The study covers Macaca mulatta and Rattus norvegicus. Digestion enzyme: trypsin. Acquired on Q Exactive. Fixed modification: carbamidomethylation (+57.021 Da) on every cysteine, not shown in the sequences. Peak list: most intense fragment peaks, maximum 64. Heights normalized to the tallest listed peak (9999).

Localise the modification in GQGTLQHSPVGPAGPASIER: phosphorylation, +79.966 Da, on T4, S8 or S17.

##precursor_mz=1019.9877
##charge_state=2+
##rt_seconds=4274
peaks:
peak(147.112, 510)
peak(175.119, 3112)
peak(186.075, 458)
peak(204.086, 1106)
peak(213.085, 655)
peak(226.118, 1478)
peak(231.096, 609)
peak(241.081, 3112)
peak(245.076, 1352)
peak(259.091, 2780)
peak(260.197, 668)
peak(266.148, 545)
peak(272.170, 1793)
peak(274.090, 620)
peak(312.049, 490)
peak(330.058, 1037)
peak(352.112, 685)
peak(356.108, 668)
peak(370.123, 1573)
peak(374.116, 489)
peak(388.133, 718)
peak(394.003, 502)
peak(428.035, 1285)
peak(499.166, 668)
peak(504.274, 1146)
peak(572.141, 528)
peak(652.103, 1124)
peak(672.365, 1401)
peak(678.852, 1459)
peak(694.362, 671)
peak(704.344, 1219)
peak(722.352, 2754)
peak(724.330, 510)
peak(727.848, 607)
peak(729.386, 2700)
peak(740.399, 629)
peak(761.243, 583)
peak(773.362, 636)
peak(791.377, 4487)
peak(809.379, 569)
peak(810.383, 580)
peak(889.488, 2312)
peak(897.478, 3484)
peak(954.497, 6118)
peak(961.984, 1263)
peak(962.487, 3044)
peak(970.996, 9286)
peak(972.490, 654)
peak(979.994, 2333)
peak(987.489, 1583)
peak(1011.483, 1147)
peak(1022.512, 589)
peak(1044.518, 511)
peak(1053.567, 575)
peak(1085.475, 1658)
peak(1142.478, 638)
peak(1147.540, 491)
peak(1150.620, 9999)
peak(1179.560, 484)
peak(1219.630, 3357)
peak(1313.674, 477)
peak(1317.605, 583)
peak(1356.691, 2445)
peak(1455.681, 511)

There is a fit between b7 at 722.352, y14^2+ at 727.848 and y13 at 1317.605 and S8, and none between b7 at 722.352, y14^2+ at 727.848 and y13 at 1317.605 and T4. The observation of y9 at 897.478, y10 at 954.497 and y12 at 1150.620 is consistent with S8 and inconsistent with S17. The site is S8, that is, GQGTLQHS[Phospho]PVGPAGPASIER.

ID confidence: high, 99%
Assignments:
- 175.119: y1
- 504.274: y4
- 672.365: y6
- 729.386: y7
- 897.478: y9
- 954.497: y10
- 1053.567: y11
- 1150.620: y12
- 1317.605: y13
- 727.848: y14^2+
- 722.352: b7
- 1085.475: b10
- 1219.630: y13-H3PO4
- 1356.691: y14-H3PO4
- 678.852: y14-H3PO4^2+
- 704.344: b7-H2O
- 791.377: b8-H3PO4
- 987.489: b10-H3PO4
- 1044.518: b11-H3PO4
- 694.362: a7
- 970.996: p-H3PO4^2+
- 1011.483: p-NH3^2+
- 226.118: GPA internal